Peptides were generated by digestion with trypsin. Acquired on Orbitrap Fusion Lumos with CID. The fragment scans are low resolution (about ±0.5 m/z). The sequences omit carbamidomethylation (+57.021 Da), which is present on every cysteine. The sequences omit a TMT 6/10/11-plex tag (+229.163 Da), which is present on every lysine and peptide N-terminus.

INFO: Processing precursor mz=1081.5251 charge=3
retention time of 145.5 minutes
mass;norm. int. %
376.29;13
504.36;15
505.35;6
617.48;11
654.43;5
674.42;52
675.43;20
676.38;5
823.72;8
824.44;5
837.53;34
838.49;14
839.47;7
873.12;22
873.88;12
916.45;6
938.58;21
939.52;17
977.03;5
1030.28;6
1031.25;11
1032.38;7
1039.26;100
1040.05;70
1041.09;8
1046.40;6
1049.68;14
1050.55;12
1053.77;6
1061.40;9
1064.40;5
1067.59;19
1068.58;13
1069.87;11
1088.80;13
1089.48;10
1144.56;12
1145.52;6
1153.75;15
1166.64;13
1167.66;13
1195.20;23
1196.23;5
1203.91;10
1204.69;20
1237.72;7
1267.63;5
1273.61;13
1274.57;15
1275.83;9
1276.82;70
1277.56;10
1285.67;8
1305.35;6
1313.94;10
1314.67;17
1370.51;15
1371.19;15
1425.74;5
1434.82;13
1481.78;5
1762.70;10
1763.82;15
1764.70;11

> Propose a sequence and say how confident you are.
NYFDFDLECETVDQAVETYGLQK
Reliability: 99%

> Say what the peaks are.
376.29 = y1, 504.36 = y2, 505.35 = y2 M+1, 617.48 = y3, 654.43 = b3, 674.42 = y4, 675.43 = y4 M+1, 837.53 = y5, 838.49 = y5 M+1, 873.12 = b12-H2O++, 916.45 = b5, 938.58 = y6, 1039.26 = b15++, 1067.59 = y7, 1068.58 = y7 M+1, 1088.80 = b16++, 1144.56 = b7, 1145.52 = b7 M+1, 1166.64 = y8, 1203.91 = b18++, 1273.61 = b8, 1313.94 = b20++, 1370.51 = b21++, 1762.70 = b12